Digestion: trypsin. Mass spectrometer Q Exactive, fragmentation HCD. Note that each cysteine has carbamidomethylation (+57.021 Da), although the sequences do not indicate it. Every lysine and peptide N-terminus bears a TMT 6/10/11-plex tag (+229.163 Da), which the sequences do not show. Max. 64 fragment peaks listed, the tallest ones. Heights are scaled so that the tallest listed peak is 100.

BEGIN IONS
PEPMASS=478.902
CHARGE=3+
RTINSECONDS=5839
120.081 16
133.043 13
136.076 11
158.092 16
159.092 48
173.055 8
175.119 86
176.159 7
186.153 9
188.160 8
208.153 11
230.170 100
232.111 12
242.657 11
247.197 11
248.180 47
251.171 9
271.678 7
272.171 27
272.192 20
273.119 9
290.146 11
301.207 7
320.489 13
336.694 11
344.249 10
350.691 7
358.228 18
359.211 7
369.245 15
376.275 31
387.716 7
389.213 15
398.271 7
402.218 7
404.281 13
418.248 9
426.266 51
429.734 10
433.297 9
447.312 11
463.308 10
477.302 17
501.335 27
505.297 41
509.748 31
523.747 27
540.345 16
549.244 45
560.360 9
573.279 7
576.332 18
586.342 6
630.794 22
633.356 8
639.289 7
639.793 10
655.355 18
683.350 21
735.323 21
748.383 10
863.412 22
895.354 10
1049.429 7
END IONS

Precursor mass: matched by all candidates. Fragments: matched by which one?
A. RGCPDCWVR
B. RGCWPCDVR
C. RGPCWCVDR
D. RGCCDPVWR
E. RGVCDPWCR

C. Matched fragment ions of the b and y series: 5 for A, 6 for B, 12 for C, 3 for D and 3 for E.

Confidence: 0.99
Marked peaks: 133.04 is imm C(cam), 158.09 is y1-NH3, 159.09 is imm W, 175.12 is y1, 230.17 is whole tag, 273.12 is y2-NH3, 290.15 is y2, 350.69 is b4++, 389.21 is y3, 426.27 is b2-NH3, 523.75 is b6++, 540.35 is b3, 549.24 is y4, 573.28 is b7++, 630.79 is b8++, 683.35 is b4-NH3, 735.32 is y5, 895.35 is y6, 1049.43 is y8